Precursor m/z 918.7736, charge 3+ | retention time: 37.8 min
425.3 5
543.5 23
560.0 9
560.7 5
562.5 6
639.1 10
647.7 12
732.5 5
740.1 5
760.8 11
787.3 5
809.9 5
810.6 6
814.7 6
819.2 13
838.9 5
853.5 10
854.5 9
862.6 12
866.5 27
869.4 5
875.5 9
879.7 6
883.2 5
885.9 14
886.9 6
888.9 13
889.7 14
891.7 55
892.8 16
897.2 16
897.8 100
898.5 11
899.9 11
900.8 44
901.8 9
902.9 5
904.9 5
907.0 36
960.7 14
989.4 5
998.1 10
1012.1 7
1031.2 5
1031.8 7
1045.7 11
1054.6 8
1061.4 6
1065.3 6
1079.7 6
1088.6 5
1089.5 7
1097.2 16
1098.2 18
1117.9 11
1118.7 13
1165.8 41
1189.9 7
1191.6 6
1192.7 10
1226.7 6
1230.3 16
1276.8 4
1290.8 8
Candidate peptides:
1. GTHEHGLM[+15.9949]SIIGGGDSASAAELSGEAKR 0.99
Modifications: oxidation on M8
Error: -1.8 ppm
Explained intensity: 57%
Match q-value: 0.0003
Precursor neutral mass: 2753.299 Da
Residues the ladder does not order: G1-T2, G6-L7, S9-I10, G12-D15, G24-A26
Peaks accounted for:
425.3,b4
543.5,y5-NH3
562.5,b5
639.1,y13++
647.7,y6
732.5,b7
740.1,b15++
760.8,y7
819.2,b17++
838.9,y18++
853.5,b18-H2O++
862.6,b18++
866.5,y26+++
879.7,b8
889.7,y8
897.8,b19++
960.7,y9
998.1,b21++
1031.8,y10
1045.7,b22-H2O++
1054.6,b22++
1079.7,b10
1097.2,y23++
1098.2,b23++
1117.9,b24-H2O++
1118.7,y11
1165.8,y24++
1189.9,y12
1192.7,b11
1226.7,b26++
1230.3,y25++
1276.8,y13
1290.8,b27++

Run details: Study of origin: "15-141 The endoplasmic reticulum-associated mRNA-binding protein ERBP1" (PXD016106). Sample from Trypanosoma brucei. Peptides were generated by digestion with trypsin. The mass spectrometer used was LTQ Orbitrap, with CID as the fragmentation method. Expect fragment mass errors of up to 0.5 m/z.